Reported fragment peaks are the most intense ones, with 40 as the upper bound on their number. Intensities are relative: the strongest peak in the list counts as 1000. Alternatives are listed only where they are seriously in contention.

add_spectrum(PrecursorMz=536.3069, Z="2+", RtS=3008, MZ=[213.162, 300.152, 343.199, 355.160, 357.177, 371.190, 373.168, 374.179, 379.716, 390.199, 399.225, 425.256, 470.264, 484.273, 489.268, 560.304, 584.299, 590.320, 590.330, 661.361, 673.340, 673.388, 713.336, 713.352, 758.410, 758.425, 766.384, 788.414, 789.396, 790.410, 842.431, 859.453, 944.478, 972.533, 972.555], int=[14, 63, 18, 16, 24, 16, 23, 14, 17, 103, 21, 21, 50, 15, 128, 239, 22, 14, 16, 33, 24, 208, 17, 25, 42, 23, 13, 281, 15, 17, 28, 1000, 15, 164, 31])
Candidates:
1. VLADLAVNEK: 0.99
Theoretical neutral mass: 1070.5972 Da
Error: +1.9 ppm
Intensity explained: 80%
Bond coverage: 7 of 9
Precursor neutral mass: 1070.599 Da
Order taken from the database: N8-K10
Labelled peaks:
213.162 → b2
371.190 → internal-ADLA
373.168 → y3-NH3
390.199 → y3
399.225 → b4
489.268 → y4
560.304 → y5
673.388 → y6
788.414 → y7
842.431 → y8-NH3
859.453 → y8
972.533 → y9

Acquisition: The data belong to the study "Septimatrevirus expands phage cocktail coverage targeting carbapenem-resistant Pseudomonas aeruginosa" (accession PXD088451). Proteolysis: trypsin. MS used: timsTOF HT.